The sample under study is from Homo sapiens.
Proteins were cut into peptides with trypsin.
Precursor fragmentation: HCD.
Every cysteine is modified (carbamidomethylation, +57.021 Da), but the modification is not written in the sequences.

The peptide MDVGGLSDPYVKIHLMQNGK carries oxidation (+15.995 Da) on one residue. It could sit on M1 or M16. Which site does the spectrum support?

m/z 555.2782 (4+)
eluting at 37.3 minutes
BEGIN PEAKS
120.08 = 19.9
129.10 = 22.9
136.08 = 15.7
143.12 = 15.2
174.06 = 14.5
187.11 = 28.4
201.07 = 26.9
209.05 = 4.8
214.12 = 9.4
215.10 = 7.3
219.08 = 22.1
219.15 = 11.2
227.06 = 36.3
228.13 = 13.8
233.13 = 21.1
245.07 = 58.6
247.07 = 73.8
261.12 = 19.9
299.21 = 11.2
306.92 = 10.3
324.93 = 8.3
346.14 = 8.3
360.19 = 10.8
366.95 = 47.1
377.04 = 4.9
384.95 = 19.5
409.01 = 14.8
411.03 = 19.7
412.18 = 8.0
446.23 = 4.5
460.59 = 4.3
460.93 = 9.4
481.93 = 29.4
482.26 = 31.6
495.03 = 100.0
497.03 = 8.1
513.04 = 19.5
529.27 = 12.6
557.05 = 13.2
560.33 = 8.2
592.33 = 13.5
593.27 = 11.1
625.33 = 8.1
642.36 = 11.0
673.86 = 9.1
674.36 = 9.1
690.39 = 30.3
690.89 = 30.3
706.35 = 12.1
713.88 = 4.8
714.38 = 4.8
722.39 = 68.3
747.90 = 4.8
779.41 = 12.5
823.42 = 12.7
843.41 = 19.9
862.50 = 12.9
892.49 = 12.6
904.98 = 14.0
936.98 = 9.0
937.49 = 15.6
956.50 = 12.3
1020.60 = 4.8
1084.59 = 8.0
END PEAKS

Putting the modification on M16 matches b2 at 247.07, y12³⁺ at 481.93 and y12²⁺ at 722.39; putting it on M1 does not. The site is M16, that is, MDVGGLSDPYVKIHLM[Oxidation]QNGK.

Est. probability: 99%
Identified fragments: y1-H2O = 129.10, immonium Y = 136.08, y2-NH3 = 187.11, internal-VGG = 214.12, a2 = 219.08, internal-GGL = 228.13, b2 = 247.07, b3 = 346.14, internal-PYV = 360.19, y4 = 446.23, y12³⁺ = 481.93, y12³⁺ iso1 = 482.26, y5-CH4SO = 529.27, y10-CH4SO²⁺ = 560.33, y10²⁺ = 592.33, y5 = 593.27, y6-CH4SO = 642.36, y11²⁺ = 673.86, y11²⁺ iso1 = 674.36, y12-CH4SO²⁺ = 690.39, y6 = 706.35, y12-NH3²⁺ = 713.88, y12-NH3²⁺ iso1 = 714.38, y12²⁺ = 722.39, y7-CH4SO = 779.41, y14²⁺ = 823.42, y7 = 843.41, y8-CH4SO = 892.49, y17-CH4SO²⁺ = 904.98, y17²⁺ = 936.98, y17²⁺ iso1 = 937.49, y8 = 956.50, y9 = 1084.59